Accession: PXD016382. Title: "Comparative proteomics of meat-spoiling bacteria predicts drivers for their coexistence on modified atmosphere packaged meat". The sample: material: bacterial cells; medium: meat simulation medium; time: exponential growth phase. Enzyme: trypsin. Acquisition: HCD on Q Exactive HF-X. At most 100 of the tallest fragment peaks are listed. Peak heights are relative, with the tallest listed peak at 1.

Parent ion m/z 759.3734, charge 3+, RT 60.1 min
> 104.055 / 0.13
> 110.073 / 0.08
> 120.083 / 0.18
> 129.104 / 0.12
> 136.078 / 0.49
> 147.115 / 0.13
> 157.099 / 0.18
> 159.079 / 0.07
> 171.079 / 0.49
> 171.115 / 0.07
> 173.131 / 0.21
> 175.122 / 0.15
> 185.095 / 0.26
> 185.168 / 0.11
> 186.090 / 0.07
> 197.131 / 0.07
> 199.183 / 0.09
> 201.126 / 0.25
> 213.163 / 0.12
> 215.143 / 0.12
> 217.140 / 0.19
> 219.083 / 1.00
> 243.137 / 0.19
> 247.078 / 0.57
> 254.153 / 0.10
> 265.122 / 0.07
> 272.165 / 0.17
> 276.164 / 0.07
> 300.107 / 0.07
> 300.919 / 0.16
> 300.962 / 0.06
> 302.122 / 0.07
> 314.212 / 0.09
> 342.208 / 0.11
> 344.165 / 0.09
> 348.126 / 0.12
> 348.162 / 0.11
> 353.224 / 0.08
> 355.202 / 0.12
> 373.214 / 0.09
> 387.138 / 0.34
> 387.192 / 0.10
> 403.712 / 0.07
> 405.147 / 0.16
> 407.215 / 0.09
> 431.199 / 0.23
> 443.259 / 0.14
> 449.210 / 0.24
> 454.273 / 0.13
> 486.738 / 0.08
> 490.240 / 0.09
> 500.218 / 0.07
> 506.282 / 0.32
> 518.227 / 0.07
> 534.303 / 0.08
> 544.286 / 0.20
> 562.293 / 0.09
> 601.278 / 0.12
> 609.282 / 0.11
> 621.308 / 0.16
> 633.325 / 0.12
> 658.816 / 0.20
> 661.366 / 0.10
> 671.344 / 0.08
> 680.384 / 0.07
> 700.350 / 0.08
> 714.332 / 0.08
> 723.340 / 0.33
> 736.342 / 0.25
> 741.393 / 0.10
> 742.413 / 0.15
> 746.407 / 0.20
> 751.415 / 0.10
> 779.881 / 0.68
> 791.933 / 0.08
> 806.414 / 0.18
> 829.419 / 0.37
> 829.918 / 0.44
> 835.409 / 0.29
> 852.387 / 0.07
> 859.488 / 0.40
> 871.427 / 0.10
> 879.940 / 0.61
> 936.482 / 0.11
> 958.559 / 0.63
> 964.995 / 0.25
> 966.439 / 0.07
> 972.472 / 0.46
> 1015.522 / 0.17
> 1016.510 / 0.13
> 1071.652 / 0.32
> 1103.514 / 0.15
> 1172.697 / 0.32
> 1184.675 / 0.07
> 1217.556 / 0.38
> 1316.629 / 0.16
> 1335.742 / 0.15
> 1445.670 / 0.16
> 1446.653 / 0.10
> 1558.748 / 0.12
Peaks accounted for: 104.055 is imm. M | 110.073 is imm. H | 159.079 is int(TG) | 171.115 is int(GL) | 173.131 is int(TV-CO) | 175.122 is y1 | 185.168 is int(VI-CO) | 197.131 is int(LT-H2O) | 201.126 is int(TV) | 213.163 is int(VI) | 215.143 is int(LT) | 219.083 is a2 | 243.137 is int(IE) | 247.078 is b2 | 254.153 is int(TGL-H2O) | 272.165 is int(TGL) | 314.212 is int(LTV) | 342.208 is int(VIE) | 348.126 is b3 | 373.214 is int(TGLT) | 387.138 is b4-H2O | 405.147 is b4 | 407.215 is y3 | 443.259 is int(TVIE) | 486.738 is y8²⁺ | 490.240 is a5 | 500.218 is b5-H2O | 506.282 is y4 | 518.227 is b5 | 601.278 is b6-H2O | 609.282 is y10²⁺ | 621.308 is y5 | 658.816 is y11²⁺ | 700.350 is b7-H2O | 714.332 is y12-H2O²⁺ | 723.340 is y12²⁺ | 736.342 is y6 | 779.881 is y13²⁺ | 829.419 is y14²⁺ | 829.918 is y14²⁺ 13C | 835.409 is y7 | 871.427 is y15-NH3²⁺ | 879.940 is y15²⁺ | 936.482 is y16²⁺ | 964.995 is y17²⁺ | 972.472 is y8 | 1015.522 is y18²⁺ | 1103.514 is y9 | 1217.556 is y10 | 1316.629 is y11 | 1445.670 is y12 | 1558.748 is y13
Rank 1: DMTGLTVIEVNMHVDDVMTR - near certain
Modified residues: none
Elemental formula: C94H158N26O33S3